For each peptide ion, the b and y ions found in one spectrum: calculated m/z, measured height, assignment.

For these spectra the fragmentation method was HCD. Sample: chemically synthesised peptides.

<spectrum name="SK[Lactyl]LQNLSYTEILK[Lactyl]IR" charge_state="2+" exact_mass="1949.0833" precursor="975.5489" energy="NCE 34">
<moz>175.1190 288.1554 288.2030 401.2395 488.3191 529.2980 601.4032 643.3409 711.4036 714.4872 756.4250 843.4570 843.5298 944.5775 1107.6409 1194.6729 1307.7570 1349.6947 1421.7998 1549.8584 1662.9425</moz>
<intensity>29 64 12 28 14 4 15 4 2 14 9 2 11 31 31 100 38 2 42 29 19</intensity>
<ion>"y1" "b2" "y2" "b3" "y3" "b4" "y4" "b5" "y11++" "y5" "b6" "b7" "y6" "y7" "y8" "y9" "y10" "b11" "y11" "y12" "y13"</ion>
</spectrum>

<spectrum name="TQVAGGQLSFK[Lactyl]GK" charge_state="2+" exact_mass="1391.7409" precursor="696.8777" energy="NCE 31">
<moz>147.1128 204.1343 230.1135 329.1819 404.2504 497.2718 551.3188 623.8250 751.4349 936.5149 989.5051 993.5364 1064.5735 1163.6418 1189.6212 1246.6426</moz>
<intensity>42 12 100 32 11 2 11 4 15 8 3 34 36 22 2 2</intensity>
<ion>"y1" "y2" "b2" "b3" "y3" "y9++" "y4" "b12++" "y6" "y8" "b10" "y9" "y10" "y11" "b11" "b12"</ion>
</spectrum>

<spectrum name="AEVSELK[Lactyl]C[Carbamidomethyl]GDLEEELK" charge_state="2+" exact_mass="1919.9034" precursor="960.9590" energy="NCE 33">
<moz>147.1128 201.0870 260.1969 300.1554 516.2300 518.2820 760.4087 860.9191 932.4571</moz>
<intensity>35 100 35 26 16 37 25 73 57</intensity>
<ion>"y1" "b2" "y2" "b3" "b5" "y4" "y6" "y14++" "y8"</ion>
</spectrum>

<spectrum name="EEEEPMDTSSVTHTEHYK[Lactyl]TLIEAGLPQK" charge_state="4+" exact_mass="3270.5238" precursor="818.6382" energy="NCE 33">
<moz>147.1128 259.0925 372.2242 542.3297 613.3668 742.4094 843.0940 855.4935 919.1251 969.0100 1019.5338 1069.6252 1156.1001 1206.6239 1264.1373 1329.6576</moz>
<intensity>55 69 100 17 22 30 12 16 37 10 28 16 18 14 17 12</intensity>
<ion>"y1" "b2" "y3" "y5" "y6" "y7" "y22+++" "y8" "y24+++" "y16++" "y17++" "y10" "y20++" "y21++" "y22++" "y23++"</ion>
</spectrum>

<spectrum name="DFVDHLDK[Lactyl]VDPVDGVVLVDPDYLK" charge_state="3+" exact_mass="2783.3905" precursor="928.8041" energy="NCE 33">
<moz>147.1128 260.1969 263.1026 362.1711 423.2602 521.7457 538.2871 571.2798 614.2569 628.7933 635.3399 677.3197 716.3901 726.8539 727.3409 750.3668 764.9165 812.8781 842.3679 849.4352 862.4123 911.9465 962.5193 1042.4840 1061.5878 1141.5524 1160.6561 1217.6776 1256.5793 1332.7046 1353.6321 1431.7729 1452.7006 1528.8257 1567.7275 1624.7489 1723.8174</moz>
<intensity>9 7 7 1 12 7 3 1 9 6 100 7 1 1 14 22 1 8 17 30 2 1 35 33 41 39 2 11 79 14 1 3 6 2 3 6 3</intensity>
<ion>"y1" "y2" "b2" "b3" "y3" "b8++" "y4" "b9++" "b5" "b10++" "y5" "b11++" "y13++" "b12++" "b6" "y6" "y14++" "b14++" "b7" "y7" "b15++" "b16++" "y8" "b8" "y9" "b9" "y10" "y11" "b10" "y12" "b11" "y13" "b12" "y14" "b13" "b14" "b15"</ion>
</spectrum>

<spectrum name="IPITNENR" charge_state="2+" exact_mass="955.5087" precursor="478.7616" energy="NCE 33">
<moz>175.1190 211.1441 289.1619 373.6932 418.2045 422.2196 532.2474 633.2951 746.3792 843.4319</moz>
<intensity>11 24 12 1 3 43 14 100 50 40</intensity>
<ion>"y1" "b2" "y2" "y6++" "y3" "y7++" "y4" "y5" "y6" "y7"</ion>
</spectrum>

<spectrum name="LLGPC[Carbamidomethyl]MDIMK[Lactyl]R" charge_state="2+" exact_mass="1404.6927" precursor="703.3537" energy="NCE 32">
<moz>175.1190 227.1754 284.1969 375.2350 506.2755 541.2803 590.2696 619.3596 646.8116 734.3865 787.3477 865.4270 1122.5104 1179.5319 1292.6160</moz>
<intensity>100 80 21 37 40 5 79 40 5 80 1 78 1 24 2</intensity>
<ion>"y1" "b2" "b3" "y2" "y3" "b5" "y9++" "y4" "y10++" "y5" "b7" "y6" "y8" "y9" "y10"</ion>
</spectrum>

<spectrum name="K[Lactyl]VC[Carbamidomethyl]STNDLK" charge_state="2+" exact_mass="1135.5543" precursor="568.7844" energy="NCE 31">
<moz>147.1128 260.1969 300.1918 324.6547 339.1768 375.2238 439.1896 489.2667 590.3144 677.3464 837.3771 877.3720</moz>
<intensity>58 78 100 3 1 19 7 18 24 79 8 40</intensity>
<ion>"y1" "y2" "b2" "b5++" "y6++" "y3" "b7++" "y4" "y5" "y6" "y7" "b7"</ion>
</spectrum>

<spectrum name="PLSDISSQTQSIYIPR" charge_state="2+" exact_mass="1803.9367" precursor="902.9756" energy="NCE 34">
<moz>175.1190 211.1441 272.1717 298.1761 385.2558 413.2031 526.2871 548.3191 613.3192 661.4032 748.4352 828.4098 876.4938 977.5414 1105.6000 1192.6321 1279.6641 1392.7482 1507.7751 1594.8071 1707.8912</moz>
<intensity>21 34 49 19 13 83 7 19 4 8 15 4 17 33 22 45 100 20 16 45 7</intensity>
<ion>"y1" "b2" "y2" "b3" "y3" "b4" "b5" "y4" "b6" "y5" "y6" "b8" "y7" "y8" "y9" "y10" "y11" "y12" "y13" "y14" "y15"</ion>
</spectrum>